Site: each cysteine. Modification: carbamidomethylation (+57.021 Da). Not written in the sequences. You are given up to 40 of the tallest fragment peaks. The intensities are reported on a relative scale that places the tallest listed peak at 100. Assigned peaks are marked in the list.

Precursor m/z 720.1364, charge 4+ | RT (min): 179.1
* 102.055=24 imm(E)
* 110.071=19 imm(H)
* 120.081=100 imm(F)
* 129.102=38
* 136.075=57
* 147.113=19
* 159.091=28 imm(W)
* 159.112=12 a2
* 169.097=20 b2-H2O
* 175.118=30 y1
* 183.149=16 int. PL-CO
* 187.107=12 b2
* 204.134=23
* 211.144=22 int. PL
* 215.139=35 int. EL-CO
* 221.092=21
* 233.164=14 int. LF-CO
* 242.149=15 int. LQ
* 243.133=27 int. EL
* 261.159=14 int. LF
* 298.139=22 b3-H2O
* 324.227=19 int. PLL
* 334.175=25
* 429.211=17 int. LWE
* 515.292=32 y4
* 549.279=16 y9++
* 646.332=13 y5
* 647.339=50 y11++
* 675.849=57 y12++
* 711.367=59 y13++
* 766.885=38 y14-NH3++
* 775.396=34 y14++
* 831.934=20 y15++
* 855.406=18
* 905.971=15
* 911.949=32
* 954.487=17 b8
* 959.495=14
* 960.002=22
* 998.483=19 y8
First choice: VSEPLLWELFLQAGPVVNTHMPKDR at M+1 (highly likely)
Species: Homo sapiens | Measured neutral mass: 2876.516 Da (M+1 peak) | Order taken from the database: V1-S2, E3-E8, L9-F10, P15-V16, N18-H20, P22-D24

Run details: Species sampled: Homo sapiens. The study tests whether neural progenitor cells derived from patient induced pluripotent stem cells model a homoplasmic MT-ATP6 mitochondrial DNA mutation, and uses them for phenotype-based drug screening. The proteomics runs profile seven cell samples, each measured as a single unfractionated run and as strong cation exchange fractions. The peptides come from proteins digested with trypsin. Ions fragmented via HCD.